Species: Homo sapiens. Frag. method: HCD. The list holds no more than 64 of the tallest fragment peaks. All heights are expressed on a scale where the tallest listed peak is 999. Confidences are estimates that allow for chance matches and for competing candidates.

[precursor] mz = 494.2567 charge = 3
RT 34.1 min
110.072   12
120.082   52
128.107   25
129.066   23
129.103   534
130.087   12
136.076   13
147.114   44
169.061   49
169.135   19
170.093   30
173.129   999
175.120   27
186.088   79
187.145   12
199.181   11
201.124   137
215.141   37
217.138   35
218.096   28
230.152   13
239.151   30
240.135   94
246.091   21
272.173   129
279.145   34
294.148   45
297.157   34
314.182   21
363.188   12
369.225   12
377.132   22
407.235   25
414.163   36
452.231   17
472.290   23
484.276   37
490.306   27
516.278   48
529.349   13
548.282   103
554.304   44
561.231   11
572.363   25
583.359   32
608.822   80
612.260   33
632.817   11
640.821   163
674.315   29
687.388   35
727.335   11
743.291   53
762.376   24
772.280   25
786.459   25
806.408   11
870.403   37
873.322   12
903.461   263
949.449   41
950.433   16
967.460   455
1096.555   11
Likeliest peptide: SLGQKPGGSDFLM[Oxidation]K
Confidence: 99%
Mods: oxidation on M13; Elemental formula: C64H105N17O21S; Calculated monoisotopic mass: 1479.7392 Da; Intensity explained: 77%; Taxon: Homo sapiens; Order not fixed by the main ion series: S1-L2, G3-Q4, G7-D10
Fragment matches: 120.082 = immonium F, 129.103 = y1-18, 130.087 = y1-17, 147.114 = y1, 173.129 = a2, 186.088 = internal GQ, 201.124 = b2, 230.152 = a3, 240.135 = b3-18, 294.148 = y2, 314.182 = internal GQK, 407.235 = y3, 414.163 = internal PGGSD, 490.306 = y4-64, 516.278 = y10-64^2, 548.282 = y10^2, 554.304 = y4, 561.231 = internal PGGSDF, 608.822 = y12-64^2, 640.821 = y12^2, 806.408 = y8-64, 870.403 = y8, 903.461 = y9-64, 949.449 = y9-18, 950.433 = y9-17, 967.460 = y9